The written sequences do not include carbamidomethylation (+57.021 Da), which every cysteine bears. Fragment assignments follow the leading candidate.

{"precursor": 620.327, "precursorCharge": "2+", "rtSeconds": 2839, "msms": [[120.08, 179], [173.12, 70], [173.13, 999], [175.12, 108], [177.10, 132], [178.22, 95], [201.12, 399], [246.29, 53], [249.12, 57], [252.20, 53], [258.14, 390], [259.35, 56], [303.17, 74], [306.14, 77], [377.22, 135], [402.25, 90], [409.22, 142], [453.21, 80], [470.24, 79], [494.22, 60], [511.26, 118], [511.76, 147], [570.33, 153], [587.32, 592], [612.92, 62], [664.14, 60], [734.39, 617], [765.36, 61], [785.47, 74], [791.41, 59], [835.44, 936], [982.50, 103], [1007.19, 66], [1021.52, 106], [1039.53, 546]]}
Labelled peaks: Imm-F (120.08), a2 (173.13), y1 (175.12), b2 (201.12), internal FT (249.12), b3 (258.14), internal GFT (306.14), y3 (402.25), y7-H2O 2+ (409.22), internal GFTF (453.21), y9-H2O 2+ (511.26), y9-H2O 2+ isotope (511.76), y5 (587.32), y6 (734.39), y7 (835.44), y8 (982.50), y9-H2O (1021.52), y9 (1039.53)
Best hit: SLGFTFGQNLR
Certainty: 0.99
Mods: none | Matched intensity: 81% | Protein match: Glutamate permease (MSMEG_2726, A0QVX2) | Residues: 132-142 | Organism: Mycolicibacterium smegmatis | Observed mass: 1238.639 Da | Order not shown by the fragments: S1-L2, G7-Q8, N9-L10

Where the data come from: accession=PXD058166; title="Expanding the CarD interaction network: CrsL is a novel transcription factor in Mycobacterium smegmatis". Sample organism: Mycolicibacterium smegmatis. The sample: material: cells; genotype: wild type (untagged); time: stationary phase (24 h); medium: Middlebrook 7H9 with 0.2% glycerol and 0.05% Tween 80; extract: anti-FLAG immunoprecipitation eluate. Digestion of the proteins employed trypsin. Instrument and fragmentation method: Orbitrap Fusion Lumos, HCD.